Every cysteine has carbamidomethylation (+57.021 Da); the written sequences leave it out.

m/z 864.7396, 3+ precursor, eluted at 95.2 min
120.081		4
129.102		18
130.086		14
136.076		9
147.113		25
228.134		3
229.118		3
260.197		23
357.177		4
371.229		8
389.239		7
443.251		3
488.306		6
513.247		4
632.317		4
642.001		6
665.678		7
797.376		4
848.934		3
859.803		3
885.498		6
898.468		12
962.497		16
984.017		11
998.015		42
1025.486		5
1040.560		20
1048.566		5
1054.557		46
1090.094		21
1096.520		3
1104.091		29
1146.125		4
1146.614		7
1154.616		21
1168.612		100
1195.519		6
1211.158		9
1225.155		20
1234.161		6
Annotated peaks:
147.113 → y1+ +K
1195.519 → y9+
797.376 → b6+
1025.486 → b8+ +ID
513.247 → b8++
1096.520 → b9+ +A
129.102 → y1-H2O+
130.086 → y1-NH3+
120.081 → immonium F
136.076 → immonium Y
Call: ICRGYFIDATTVTECLHTFCK (90%)
Molecular formula: C113H174N30O34S3; Matched intensity: 17%; Bonds covered: 5 of 20; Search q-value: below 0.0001; Source protein: Polycomb group RING finger protein 3 (LOC113499716, A0A7E5W787); Residues whose order the peaks leave open: I1-F6, I7-D8, T10-V12, T13-C20

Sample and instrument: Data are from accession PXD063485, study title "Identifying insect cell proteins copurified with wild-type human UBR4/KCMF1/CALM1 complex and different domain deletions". Source organism: Trichoplusia ni. Enzyme used for proteolysis: trypsin. Mass spectrometer Orbitrap Exploris 480, fragmentation HCD.